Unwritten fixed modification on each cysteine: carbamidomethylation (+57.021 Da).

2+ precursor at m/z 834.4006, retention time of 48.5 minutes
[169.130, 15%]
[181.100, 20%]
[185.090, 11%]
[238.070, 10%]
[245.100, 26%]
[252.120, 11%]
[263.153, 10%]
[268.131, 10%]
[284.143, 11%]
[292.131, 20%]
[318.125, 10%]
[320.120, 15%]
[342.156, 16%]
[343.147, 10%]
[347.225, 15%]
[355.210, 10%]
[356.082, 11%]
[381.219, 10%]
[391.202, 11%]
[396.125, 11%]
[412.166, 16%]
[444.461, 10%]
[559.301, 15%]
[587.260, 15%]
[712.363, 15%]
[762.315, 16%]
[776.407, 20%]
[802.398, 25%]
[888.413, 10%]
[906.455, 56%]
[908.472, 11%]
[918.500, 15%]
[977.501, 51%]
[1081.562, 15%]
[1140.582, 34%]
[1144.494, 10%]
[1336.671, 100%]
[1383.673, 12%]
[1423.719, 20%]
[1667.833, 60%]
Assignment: M[Oxidation]PSPVYASSSNALEAK
Conf.: very likely
Elemental formula: C71H114N18O26S | Precursor mass error: -0.4 ppm | Explained intensity: 46% | Bond coverage: 5 of 15 | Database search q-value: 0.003
Labelled peaks: 1336.671 [y13], 906.455 [y9], 977.501 [y10], 1140.582 [y11], 245.100 [b2], 802.398 [y8-NH3], 1423.719 [y14], 181.100 [b2-CH4SO], 712.363 [y14 2+], 268.131 [b3-CH4SO], 381.219 [internal PSPV]

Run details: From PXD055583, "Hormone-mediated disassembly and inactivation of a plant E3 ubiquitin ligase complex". The sample originates from Arabidopsis thaliana. The protein sample was treated with trypsin for digestion. Instrument used: TripleTOF 5600.